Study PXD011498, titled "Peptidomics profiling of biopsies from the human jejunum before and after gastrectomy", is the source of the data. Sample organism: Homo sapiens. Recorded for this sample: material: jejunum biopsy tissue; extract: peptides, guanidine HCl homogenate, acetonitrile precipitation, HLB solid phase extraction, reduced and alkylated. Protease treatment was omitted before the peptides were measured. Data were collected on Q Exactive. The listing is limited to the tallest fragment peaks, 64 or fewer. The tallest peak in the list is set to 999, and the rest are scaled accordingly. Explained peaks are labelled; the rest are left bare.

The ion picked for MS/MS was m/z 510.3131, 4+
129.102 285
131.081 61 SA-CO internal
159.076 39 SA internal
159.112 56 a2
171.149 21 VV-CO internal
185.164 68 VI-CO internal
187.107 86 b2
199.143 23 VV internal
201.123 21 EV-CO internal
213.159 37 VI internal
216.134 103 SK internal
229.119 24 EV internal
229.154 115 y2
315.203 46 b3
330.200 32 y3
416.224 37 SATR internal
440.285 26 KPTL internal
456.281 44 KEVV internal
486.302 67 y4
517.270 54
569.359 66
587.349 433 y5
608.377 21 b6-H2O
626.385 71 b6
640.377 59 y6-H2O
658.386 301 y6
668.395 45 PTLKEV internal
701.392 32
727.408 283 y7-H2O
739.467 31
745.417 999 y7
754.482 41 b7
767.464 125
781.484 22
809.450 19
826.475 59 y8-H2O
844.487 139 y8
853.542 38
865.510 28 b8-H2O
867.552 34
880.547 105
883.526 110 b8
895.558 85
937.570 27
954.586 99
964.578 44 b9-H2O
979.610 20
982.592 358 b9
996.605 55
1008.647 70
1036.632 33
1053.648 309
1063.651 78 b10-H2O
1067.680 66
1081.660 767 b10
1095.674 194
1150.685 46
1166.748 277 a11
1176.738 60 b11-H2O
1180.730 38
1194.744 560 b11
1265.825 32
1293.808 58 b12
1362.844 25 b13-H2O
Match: VSKPTLKEVVIVSATRTPI (99%)
Modifications: none
Elemental formula: C92H164N24O27
Error: +1.7 ppm
Explained intensity: 75%
Bonds covered: 14 of 18
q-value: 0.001
From protein: Acetyl-CoA acetyltransferase, mitochondrial (ACAT1, P24752)
Position in protein: 34-52